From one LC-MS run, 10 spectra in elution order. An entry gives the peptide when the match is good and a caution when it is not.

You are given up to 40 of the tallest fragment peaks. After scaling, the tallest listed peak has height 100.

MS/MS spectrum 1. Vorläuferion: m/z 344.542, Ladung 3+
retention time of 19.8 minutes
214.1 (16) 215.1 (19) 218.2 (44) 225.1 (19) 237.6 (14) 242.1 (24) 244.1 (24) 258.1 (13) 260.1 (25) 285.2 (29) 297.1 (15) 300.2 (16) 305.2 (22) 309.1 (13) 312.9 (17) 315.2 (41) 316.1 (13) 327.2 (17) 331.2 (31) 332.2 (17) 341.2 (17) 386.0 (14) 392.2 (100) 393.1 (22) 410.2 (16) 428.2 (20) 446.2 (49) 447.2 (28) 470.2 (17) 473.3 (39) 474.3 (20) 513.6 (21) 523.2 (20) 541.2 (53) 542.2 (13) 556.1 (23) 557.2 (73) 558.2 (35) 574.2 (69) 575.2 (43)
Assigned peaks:
y2	218.2
y3	305.2
y4	392.2
b2	242.1
b3	341.2
b4	470.2
b5	541.2
b2-NH3	225.1
y4 isotope	393.1
b5 isotope	542.2
Ranked matches: {"KLVEAVSSAK": "secure, 99%"}
Modifications: none
Theoretical neutral mass: 1030.6023 Da
Explained intensity: 30%
Measured neutral mass: 1030.604 Da

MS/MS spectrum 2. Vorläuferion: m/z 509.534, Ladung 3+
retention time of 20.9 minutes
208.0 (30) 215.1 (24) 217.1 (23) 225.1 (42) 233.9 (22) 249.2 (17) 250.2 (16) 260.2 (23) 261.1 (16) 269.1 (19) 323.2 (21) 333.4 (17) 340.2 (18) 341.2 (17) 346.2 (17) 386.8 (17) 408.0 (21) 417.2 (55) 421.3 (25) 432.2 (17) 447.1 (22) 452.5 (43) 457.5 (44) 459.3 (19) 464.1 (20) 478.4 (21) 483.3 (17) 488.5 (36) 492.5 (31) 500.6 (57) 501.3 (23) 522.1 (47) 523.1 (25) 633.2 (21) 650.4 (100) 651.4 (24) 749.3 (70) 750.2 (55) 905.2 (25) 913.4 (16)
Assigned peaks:
y8^2	478.4
y11^2	633.2
b8^2	447.1
y3-H2O	340.2
Ranked matches: {"M(ox)DGHDIAHEM(ox)MAH": "uncertain, 45%", "M(ox)DGHDIAHEMM(ox)AH": "outside chance, 30%", "MDGHDIAHEM(ox)M(ox)AH": "outside chance, 15%"}
Localization is not certain.
Measured neutral mass: 1525.580 Da

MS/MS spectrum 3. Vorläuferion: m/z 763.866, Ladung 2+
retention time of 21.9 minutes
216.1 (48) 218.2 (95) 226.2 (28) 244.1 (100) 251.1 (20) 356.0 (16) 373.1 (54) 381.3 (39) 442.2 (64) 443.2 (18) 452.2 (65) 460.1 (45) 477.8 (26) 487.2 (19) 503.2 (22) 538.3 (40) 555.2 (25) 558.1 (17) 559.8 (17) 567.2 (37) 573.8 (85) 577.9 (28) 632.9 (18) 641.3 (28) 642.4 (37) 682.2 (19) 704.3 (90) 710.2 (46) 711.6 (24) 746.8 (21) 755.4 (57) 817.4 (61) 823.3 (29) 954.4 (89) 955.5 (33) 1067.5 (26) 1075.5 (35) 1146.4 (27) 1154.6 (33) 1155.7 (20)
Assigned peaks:
y2	218.2
y3	381.3
y4	452.2
y5	567.2
y6	704.3
y7	817.4
y8	954.4
y8^2	477.8
y9	1067.5
y10	1154.6
y10^2	577.9
y11^2	642.4
b2	244.1
b3	373.1
b4	460.1
b6	710.2
b7	823.3
b9	1075.5
b9^2	538.3
b10	1146.4
b10^2	573.8
b2-H2O	226.2
b3-NH3	356.0
b4-H2O	442.2
b5-H2O	555.2
a2	216.1
y8 isotope	955.5
y10 isotope	1155.7
Ranked matches: {"NEESIHLHDAYAK": "secure, 99%"}
Modifications: none
Theoretical neutral mass: 1525.7161 Da
Explained intensity: 83%
Measured neutral mass: 1525.717 Da

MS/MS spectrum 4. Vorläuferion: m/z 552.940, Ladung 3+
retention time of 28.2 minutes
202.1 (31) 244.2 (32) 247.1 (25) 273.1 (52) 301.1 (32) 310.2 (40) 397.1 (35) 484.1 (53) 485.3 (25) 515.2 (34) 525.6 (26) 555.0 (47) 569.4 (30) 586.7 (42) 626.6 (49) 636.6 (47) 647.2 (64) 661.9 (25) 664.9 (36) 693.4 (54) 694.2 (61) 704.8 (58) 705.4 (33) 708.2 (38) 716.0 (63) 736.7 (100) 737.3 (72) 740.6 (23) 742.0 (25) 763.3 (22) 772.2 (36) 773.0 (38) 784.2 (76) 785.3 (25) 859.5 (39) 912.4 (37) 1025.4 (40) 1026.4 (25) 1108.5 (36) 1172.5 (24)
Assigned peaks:
y2	310.2
y3	397.1
y4	484.1
y5	647.2
y6	784.2
y7	912.4
y8	1025.4
y9	1172.5
y9^2	586.7
y10^2	636.6
y11^2	664.9
y12^2	693.4
y13^2	736.7
y14^2	772.2
y14^3	515.2
y14-H2O^2	763.3
y6 isotope	785.3
y8 isotope	1026.4
Ranked matches: {"LASGGVM(ox)LQHYSSYK": "secure, 99%"}
Modifications: oxidation on M7
Theoretical neutral mass: 1655.7977 Da
Explained intensity: 48%
Measured neutral mass: 1655.798 Da

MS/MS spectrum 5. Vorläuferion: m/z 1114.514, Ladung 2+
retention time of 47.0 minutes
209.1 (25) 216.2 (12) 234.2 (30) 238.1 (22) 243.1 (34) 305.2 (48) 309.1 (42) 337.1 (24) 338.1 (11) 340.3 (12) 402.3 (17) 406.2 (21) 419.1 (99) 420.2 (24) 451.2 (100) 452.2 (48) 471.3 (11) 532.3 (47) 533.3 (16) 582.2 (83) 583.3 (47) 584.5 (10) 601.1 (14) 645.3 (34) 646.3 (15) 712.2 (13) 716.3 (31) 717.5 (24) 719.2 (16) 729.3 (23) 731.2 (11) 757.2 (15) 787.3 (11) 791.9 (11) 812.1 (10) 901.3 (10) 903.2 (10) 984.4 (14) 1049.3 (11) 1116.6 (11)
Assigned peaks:
y2	234.2
y3	305.2
y4	419.1
y5	532.3
y6	645.3
y7	716.3
y8	787.3
y9	901.3
b10	1049.3
b2-H2O	209.1
b4-H2O	337.1
b5-H2O	451.2
b6-H2O	582.2
b7-H2O	729.3
a7	719.2
y4 isotope	420.2
y5 isotope	533.3
y6 isotope	646.3
Ranked matches: {"EPGANMFTNSM(ox)MNAALINASK": "uncertain, 45%", "EPGANMFTNSMM(ox)NAALINASK": "uncertain, 40%"}
Localization is not certain.
Measured neutral mass: 2227.013 Da

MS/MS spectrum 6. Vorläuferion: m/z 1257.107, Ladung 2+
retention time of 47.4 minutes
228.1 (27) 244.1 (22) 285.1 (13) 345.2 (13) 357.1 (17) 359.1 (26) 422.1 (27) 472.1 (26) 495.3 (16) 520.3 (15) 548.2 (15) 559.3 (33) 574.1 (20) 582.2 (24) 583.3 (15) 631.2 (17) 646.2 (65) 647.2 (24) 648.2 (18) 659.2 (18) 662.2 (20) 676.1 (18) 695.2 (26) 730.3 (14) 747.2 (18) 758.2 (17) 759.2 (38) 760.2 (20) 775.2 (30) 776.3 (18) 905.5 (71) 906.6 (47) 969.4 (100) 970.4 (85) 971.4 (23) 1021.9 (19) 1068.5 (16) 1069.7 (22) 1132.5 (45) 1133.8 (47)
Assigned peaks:
y3	422.1
y4	559.3
y5	646.2
y6	759.2
y8	969.4
y9	1132.5
b2	228.1
b3	357.1
b4	472.1
b6	676.1
b7	775.2
b6-NH3	659.2
b7-NH3	758.2
a7	747.2
y5 isotope	647.2
y6 isotope	760.2
b7 isotope	776.3
Ranked matches: {"LNEDFGVQTDVYYPILSHM(ox)QK": "secure, 99%"}
Modifications: oxidation on M19
Theoretical neutral mass: 2512.1944 Da
Explained intensity: 47%
Measured neutral mass: 2512.199 Da

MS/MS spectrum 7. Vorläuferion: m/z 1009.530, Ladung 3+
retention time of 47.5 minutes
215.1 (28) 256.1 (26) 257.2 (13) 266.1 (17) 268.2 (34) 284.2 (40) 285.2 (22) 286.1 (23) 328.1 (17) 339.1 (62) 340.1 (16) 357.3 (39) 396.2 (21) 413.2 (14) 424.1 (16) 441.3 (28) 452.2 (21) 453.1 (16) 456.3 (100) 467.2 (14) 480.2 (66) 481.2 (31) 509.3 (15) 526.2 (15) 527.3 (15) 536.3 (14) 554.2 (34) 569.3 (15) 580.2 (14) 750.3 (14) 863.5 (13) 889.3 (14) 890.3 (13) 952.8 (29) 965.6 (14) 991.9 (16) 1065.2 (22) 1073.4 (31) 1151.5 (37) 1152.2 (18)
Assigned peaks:
y2	284.2
y4	480.2
y8	889.3
y17^2	952.8
y19^2	1073.4
y21^2	1151.5
b3	256.1
b4	357.3
y2-H2O	266.1
b4-H2O	339.1
b5-H2O	452.2
b6-H2O	509.3
b7-H2O	580.2
Ranked matches: {"AALTLGAQGVQIGSAFLIC(cam)HESNAHPVHK": "probable, 90%"}
Modifications: carbamidomethylation on C19
Theoretical neutral mass: 3025.5556 Da
Explained intensity: 41%
Measured neutral mass: 3025.568 Da

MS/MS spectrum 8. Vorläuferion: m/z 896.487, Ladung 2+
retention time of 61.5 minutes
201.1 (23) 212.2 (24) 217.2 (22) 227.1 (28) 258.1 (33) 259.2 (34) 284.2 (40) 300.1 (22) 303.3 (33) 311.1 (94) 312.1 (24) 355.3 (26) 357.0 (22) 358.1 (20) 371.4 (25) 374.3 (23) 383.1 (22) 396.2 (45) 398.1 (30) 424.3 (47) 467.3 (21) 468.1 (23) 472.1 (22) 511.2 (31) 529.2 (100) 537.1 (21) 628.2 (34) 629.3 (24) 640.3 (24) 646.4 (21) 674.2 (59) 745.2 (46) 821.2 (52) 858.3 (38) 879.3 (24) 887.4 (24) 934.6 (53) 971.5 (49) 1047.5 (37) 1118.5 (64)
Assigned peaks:
y3	303.3
y5	529.2
y7	745.2
y8	858.3
y9	971.5
y10	1118.5
y11^2	628.2
b3	311.1
b4	424.3
b5	537.1
b6	674.2
b7	821.2
b8	934.6
b9	1047.5
y6-H2O	640.3
a2	212.2
a6	646.4
parent-H2O^2	887.4
Ranked matches: {"(pyro)-QQAILHFLISEPEGVK": "secure, 99%"}
Modifications: cyclisation to pyroglutamate on the N-terminus
Theoretical neutral mass: 1790.9567 Da
Explained intensity: 58%
Measured neutral mass: 1790.959 Da

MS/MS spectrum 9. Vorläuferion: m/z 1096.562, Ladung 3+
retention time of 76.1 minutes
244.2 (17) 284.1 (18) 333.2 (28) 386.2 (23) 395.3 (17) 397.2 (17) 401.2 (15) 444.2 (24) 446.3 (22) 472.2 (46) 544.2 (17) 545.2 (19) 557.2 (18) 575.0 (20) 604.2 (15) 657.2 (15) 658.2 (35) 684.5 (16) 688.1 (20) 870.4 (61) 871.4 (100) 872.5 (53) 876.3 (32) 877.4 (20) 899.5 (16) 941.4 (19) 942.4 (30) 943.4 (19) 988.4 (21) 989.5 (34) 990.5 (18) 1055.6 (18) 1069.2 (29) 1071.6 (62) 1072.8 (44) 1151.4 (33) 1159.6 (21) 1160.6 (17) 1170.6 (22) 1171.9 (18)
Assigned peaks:
y3	401.2
y4	472.2
y6	658.2
y7^2	386.2
y8	899.5
y10	1071.6
y11	1170.6
y18^2	941.4
b3	244.2
b5	444.2
b6	575.0
b7	688.1
b6-H2O	557.2
Ranked matches: {"GADISMIFQDPMTALNPTLTVGDQLGEALLR": "probable, 90%"}
Modifications: none
Theoretical neutral mass: 3286.6577 Da
Explained intensity: 31%
Measured neutral mass: 3286.664 Da

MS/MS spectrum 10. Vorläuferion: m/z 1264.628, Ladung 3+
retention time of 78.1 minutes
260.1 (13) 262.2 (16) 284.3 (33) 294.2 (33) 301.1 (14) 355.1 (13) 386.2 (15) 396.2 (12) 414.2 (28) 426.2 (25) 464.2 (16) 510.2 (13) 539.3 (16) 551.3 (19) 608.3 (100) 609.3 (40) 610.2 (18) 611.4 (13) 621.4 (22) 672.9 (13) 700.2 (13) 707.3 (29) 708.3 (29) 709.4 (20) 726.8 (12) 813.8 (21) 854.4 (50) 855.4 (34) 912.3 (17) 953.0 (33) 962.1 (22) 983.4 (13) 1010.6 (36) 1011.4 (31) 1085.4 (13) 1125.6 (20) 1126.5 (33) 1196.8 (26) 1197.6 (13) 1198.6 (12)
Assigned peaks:
y2	262.2
y5	621.4
y6	708.3
y8	983.4
b6^2	294.2
b19^2	962.1
b20^2	1010.6
b19-H2O^2	953.0
Ranked matches: {"TLIGDSLGATVSLMTALDYPNMFGNIIM(ox)QSPYVDK": "uncertain, 55%"}
Measured neutral mass: 3790.862 Da

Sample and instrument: The sample was prepared from Bacillus subtilis subsp. subtilis NCIB 3610 = ATCC 6051 = DSM 10. Experimental condition: strain: NCIB 3610; material: pellicle biofilm cells; time: 32 h. The digestion used trypsin. The technique used to fragment the peptides was HCD. The fragment scans are low resolution (about ±0.5 m/z).